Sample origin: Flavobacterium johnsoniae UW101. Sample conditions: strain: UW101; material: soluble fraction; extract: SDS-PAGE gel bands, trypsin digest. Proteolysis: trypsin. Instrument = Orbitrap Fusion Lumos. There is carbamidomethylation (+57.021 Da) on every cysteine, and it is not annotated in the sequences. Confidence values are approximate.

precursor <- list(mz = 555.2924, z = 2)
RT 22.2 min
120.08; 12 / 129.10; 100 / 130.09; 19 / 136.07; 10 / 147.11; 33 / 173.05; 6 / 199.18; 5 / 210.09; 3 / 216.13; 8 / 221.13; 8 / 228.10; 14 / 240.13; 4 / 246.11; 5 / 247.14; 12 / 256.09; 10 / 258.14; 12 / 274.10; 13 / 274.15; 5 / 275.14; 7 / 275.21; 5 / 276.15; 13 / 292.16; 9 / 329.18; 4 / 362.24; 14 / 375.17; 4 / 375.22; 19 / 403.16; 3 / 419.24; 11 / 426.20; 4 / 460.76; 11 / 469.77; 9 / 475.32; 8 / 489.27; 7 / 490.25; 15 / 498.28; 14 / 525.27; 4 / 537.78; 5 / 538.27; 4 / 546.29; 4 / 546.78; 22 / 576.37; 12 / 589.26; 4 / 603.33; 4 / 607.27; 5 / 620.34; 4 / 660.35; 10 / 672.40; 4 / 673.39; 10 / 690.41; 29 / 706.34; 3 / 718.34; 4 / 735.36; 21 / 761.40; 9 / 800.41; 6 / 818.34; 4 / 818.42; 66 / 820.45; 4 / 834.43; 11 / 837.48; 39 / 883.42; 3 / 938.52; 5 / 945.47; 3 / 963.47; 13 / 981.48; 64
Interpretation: KYGTGIDVEK, confident
Mods: none | Molecular formula: C49H80N12O17 | Monoisotopic mass: 1108.5764 Da | Precursor error: -5.6 ppm | Share of listed intensity explained: 60% | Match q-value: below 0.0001 | Protein: tRNA--hydroxylase (Fjoh_3409, A5FEF3) | Taxon: Flavobacterium johnsoniae | Residues the ladder does not order: none
What each peak is:
- 147.11: y1
- 276.15: y2
- 375.22: y3
- 490.25: y4
- 603.33: y5
- 660.35: y6
- 761.40: y7
- 818.42: y8
- 981.48: y9
- 292.16: b2
- 620.34: b6
- 735.36: b7
- 834.43: b8
- 963.47: b9
- 129.10: y1-H2O
- 130.09: y1-NH3
- 258.14: y2-H2O
- 800.41: y8-H2O
- 274.15: b2-H2O
- 275.14: b2-NH3
- 718.34: b7-NH3
- 945.47: b9-H2O
- 546.29: parent-H2O++
- 546.78: parent-NH3++
- 329.18: internal GTGI
- 136.07: immonium Y
Likely interfering peptide: DGTFNTLSKK (2+), giving b2 173.05, b3 274.10, y2 275.21, y3 362.24, y4 475.32, y5 576.37, y6 690.41, y7 837.48, y8 938.52